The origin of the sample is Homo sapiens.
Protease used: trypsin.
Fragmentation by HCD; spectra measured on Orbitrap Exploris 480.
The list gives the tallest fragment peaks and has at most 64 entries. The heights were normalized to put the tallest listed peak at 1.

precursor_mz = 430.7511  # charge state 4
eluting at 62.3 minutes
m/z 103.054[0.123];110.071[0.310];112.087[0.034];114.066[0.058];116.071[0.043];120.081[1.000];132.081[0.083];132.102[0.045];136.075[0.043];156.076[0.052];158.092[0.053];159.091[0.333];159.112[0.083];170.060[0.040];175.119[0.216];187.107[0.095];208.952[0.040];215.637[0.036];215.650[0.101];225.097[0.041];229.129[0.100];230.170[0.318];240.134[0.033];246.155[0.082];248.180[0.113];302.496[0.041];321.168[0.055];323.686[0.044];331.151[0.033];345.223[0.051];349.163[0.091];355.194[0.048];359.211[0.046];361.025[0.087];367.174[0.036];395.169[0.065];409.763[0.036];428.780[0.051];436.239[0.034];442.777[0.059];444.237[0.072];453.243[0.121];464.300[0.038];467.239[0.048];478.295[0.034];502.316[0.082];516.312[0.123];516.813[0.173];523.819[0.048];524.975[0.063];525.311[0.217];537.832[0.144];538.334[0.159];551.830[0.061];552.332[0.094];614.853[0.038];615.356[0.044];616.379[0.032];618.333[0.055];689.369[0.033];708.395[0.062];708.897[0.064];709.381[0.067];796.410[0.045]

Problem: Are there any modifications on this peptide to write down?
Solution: Yes, the peptide is modified: a TMT 6/10/11-plex tag on K7.

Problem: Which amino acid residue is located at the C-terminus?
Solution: That is arginine (R).

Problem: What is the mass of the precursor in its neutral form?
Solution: Take the m/z, subtract 1.00728, multiply what remains by 4, and you get 1718.975 Da.

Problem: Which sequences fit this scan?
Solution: FGERALK[+229.1629]AWSVAR
Reliability: 99%
Other contenders: none found

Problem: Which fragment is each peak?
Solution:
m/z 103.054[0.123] n/a;110.071[0.310] n/a;112.087[0.034] imm(R-NH3);114.066[0.058] n/a;116.071[0.043] n/a;120.081[1.000] imm(F);132.081[0.083] n/a;132.102[0.045] n/a;136.075[0.043] n/a;156.076[0.052] n/a;158.092[0.053] y1-NH3+;159.091[0.333] imm(W);159.112[0.083] n/a;170.060[0.040] n/a;175.119[0.216] y1+;187.107[0.095] n/a;208.952[0.040] n/a;215.637[0.036] n/a;215.650[0.101] n/a;225.097[0.041] n/a;229.129[0.100] y2-NH3+;230.170[0.318] intact tag;240.134[0.033] n/a;246.155[0.082] y2+;248.180[0.113] n/a;302.496[0.041] n/a;321.168[0.055] n/a;323.686[0.044] n/a;331.151[0.033] n/a;345.223[0.051] y3+;349.163[0.091] n/a;355.194[0.048] n/a;359.211[0.046] n/a;361.025[0.087] n/a;367.174[0.036] n/a;395.169[0.065] n/a;409.763[0.036] n/a;428.780[0.051] n/a;436.239[0.034] n/a;442.777[0.059] n/a;444.237[0.072] n/a;453.243[0.121] n/a;464.300[0.038] n/a;467.239[0.048] n/a;478.295[0.034] n/a;502.316[0.082] n/a;516.312[0.123] b7++;516.813[0.173] n/a;523.819[0.048] y7++;524.975[0.063] y12+++;525.311[0.217] n/a;537.832[0.144] n/a;538.334[0.159] n/a;551.830[0.061] b8++;552.332[0.094] n/a;614.853[0.038] n/a;615.356[0.044] n/a;616.379[0.032] n/a;618.333[0.055] y5+;689.369[0.033] y6+;708.395[0.062] n/a;708.897[0.064] n/a;709.381[0.067] n/a;796.410[0.045] n/a